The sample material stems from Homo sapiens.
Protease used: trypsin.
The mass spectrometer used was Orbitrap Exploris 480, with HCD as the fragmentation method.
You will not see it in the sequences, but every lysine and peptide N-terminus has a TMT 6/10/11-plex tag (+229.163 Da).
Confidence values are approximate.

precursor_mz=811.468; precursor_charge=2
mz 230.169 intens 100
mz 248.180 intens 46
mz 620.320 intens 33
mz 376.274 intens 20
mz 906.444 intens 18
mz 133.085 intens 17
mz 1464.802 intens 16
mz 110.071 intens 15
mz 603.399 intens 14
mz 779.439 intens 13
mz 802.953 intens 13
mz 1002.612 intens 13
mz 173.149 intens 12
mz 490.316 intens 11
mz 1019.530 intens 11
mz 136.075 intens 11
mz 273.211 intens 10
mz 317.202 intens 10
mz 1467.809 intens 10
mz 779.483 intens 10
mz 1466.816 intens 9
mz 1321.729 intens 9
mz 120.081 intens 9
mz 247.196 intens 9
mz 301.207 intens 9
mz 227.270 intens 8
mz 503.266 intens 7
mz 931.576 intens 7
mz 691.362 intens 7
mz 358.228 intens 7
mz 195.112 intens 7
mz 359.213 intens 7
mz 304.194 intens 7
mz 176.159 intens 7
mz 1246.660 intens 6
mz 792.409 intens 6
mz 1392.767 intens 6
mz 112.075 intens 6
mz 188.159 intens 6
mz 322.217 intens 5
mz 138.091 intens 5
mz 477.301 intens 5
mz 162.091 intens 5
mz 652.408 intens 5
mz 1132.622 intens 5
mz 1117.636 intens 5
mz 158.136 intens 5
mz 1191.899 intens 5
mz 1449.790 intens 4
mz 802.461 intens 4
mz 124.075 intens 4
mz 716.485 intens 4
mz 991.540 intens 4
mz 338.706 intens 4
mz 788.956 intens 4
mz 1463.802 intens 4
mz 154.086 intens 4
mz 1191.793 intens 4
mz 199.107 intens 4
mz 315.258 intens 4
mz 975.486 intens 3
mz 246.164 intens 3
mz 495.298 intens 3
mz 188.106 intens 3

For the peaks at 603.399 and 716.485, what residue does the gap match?
The residue mass of leucine or isoleucine (L/I) is 113.084, which matches the gap of 113.086.

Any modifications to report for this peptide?
The answer is no.

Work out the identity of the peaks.
376.274 is y1; 490.316 is y2; 603.399 is y3; 716.485 is y4; 931.576 is y6; 1002.612 is y7; 1117.636 is y8; 1321.729 is y10; 301.207 is b1; 358.228 is b2; 620.320 is b4; 691.362 is b5; 792.409 is b6; 906.444 is b7; 1019.530 is b8; 1132.622 is b9; 1246.660 is b10; 273.211 is a1; 477.301 is a3; 991.540 is a8; 802.461 is parent-18^2+; 802.953 is parent-17^2+; 120.081 is immonium F; 230.169 is tag ion

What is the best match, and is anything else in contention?
AGFDATNILNK
Match confidence: secure, 99%
Alternatives: none

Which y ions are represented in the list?
y1, y2, y3, y4, y6, y7, y8 and y10.

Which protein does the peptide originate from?
T-complex protein 1 subunit eta (CCT7, Q99832), residues 453 to 463.

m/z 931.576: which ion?
For m/z 931.576, the assignment is y6: the last 6 residues (TNILNK), charge 1+.

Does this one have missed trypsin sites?
No missed sites.